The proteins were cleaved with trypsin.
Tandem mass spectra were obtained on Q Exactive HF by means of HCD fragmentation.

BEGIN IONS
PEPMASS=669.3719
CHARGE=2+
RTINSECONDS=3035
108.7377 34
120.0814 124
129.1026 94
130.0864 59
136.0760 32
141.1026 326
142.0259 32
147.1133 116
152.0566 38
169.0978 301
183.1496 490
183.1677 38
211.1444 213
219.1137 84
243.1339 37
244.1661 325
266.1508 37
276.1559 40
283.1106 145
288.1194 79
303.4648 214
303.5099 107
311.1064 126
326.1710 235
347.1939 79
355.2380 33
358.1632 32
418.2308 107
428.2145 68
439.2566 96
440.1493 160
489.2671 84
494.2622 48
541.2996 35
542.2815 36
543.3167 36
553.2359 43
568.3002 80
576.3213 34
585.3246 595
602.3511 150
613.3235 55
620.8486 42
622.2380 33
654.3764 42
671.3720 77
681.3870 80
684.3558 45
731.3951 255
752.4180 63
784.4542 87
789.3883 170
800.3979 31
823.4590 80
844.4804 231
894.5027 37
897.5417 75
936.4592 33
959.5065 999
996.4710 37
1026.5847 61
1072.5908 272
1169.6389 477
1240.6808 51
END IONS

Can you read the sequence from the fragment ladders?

The neutral mass is 1336.729 Da for the 2+ precursor at m/z 669.3719.

y series from the C-terminal end, starting value H2O + H+ (19.018):
y1 147.1133: +128.0955 = K
y2 276.1559: +129.0426 = E
y3 347.1939: +71.0380 = A
y4 418.2308: +71.0369 = A
y5 489.2671: +71.0363 = A
y6 602.3511: +113.0840 = L/I
y7 731.3951: +129.0440 = E
y8 844.4804: +113.0853 = L/I
y9 959.5065: +115.0261 = D
y10 1072.5908: +113.0843 = L/I
y11 1169.6389: +97.0481 = P
y12 1240.6808: +71.0419 = A
Subtracting the last y ion from MH+: 97.06 = P

Start at 1.007 (a proton) and follow the b series from the N-terminus:
b2 169.0978: +168.0905 = a mass that would fit A + P
b3 266.1508: +97.0530 = P
b5 494.2622: +228.1114 = a mass that would fit D + L/I, or E + V, or M + P

The spectrum matches PAPIDLELAAAEK, whose calculated mass is 1336.724 Da. The mass differences alone cannot distinguish L from I.

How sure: confident
Marked peaks: {"y1-H2O": 129.1026, "y1-NH3": 130.0864, "a2": 141.1026, "y1": 147.1133, "b2": 169.0978, "PI-CO internal": 183.1496, "PI internal": 211.1444, "LE internal": 243.1339, "b3": 266.1508, "y2": 276.1559, "PID internal": 326.1710, "y3": 347.1939, "DLE internal": 358.1632, "y4": 418.2308, "PIDL internal": 439.2566, "y5": 489.2671, "b5": 494.2622, "PIDLE internal": 568.3002, "y11-H2O++": 576.3213, "y11++": 585.3246, "y6": 602.3511, "y12++": 620.8486, "PIDLEL internal": 681.3870, "y7": 731.3951, "y8": 844.4804, "y9": 959.5065, "y10": 1072.5908, "y11": 1169.6389, "y12": 1240.6808}